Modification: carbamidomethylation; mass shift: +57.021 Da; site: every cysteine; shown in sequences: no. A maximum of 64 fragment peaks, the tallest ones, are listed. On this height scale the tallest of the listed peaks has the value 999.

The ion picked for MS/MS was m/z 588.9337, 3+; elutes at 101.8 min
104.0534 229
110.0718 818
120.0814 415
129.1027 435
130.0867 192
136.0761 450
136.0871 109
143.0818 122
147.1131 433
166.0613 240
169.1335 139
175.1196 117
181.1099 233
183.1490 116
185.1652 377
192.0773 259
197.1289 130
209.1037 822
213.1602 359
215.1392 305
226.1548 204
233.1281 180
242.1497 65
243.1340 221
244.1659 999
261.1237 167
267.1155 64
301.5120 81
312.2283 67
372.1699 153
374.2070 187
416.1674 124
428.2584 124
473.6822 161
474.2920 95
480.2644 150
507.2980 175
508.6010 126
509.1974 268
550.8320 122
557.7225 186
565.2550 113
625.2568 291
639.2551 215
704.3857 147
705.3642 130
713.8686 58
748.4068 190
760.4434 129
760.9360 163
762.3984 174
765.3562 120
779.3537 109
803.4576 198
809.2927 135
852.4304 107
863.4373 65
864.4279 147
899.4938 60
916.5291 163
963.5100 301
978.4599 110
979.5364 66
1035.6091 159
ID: AHYMFHDDPYLMPK
Confidence in the match: 99%
Alternatives: -
Modified residues: none
Theoretical neutral mass: 1763.7800 Da
Intensity explained: 52%
Protein's organism: Gallus gallus
Precursor neutral mass: 1763.779 Da
Peptide ends: one end was not made by the enzyme
Fragment annotation:
104.0534 229 immonium M
110.0718 818 immonium H
120.0814 415 immonium F
129.1027 435 y1-18
130.0867 192 y1-17
136.0761 450 immonium Y
136.0871 109 n/a
143.0818 122 n/a
147.1131 433 y1
166.0613 240 n/a
169.1335 139 n/a
175.1196 117 n/a
181.1099 233 a2
183.1490 116 n/a
185.1652 377 n/a
192.0773 259 n/a
197.1289 130 n/a
209.1037 822 b2
213.1602 359 n/a
215.1392 305 n/a
226.1548 204 y2-18
233.1281 180 int PY-28
242.1497 65 n/a
243.1340 221 n/a
244.1659 999 y2
261.1237 167 int PY
267.1155 64 n/a
301.5120 81 n/a
312.2283 67 n/a
372.1699 153 b3
374.2070 187 int PYL
416.1674 124 n/a
428.2584 124 n/a
473.6822 161 n/a
474.2920 95 n/a
480.2644 150 n/a
507.2980 175 n/a
508.6010 126 n/a
509.1974 268 b8^2
550.8320 122 n/a
557.7225 186 b9^2
565.2550 113 y13^3
625.2568 291 n/a
639.2551 215 b10^2
704.3857 147 n/a
705.3642 130 n/a
713.8686 58 n/a
748.4068 190 y6
760.4434 129 n/a
760.9360 163 n/a
762.3984 174 n/a
765.3562 120 n/a
779.3537 109 n/a
803.4576 198 n/a
809.2927 135 n/a
852.4304 107 n/a
863.4373 65 y7
864.4279 147 n/a
899.4938 60 n/a
916.5291 163 n/a
963.5100 301 n/a
978.4599 110 y8
979.5364 66 n/a
1035.6091 159 n/a

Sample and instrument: The sample: organism: Gallus gallus; fraction: high-pH fraction 7. Digestion was done with trypsin. How were the spectra acquired? On Q Exactive, using HCD.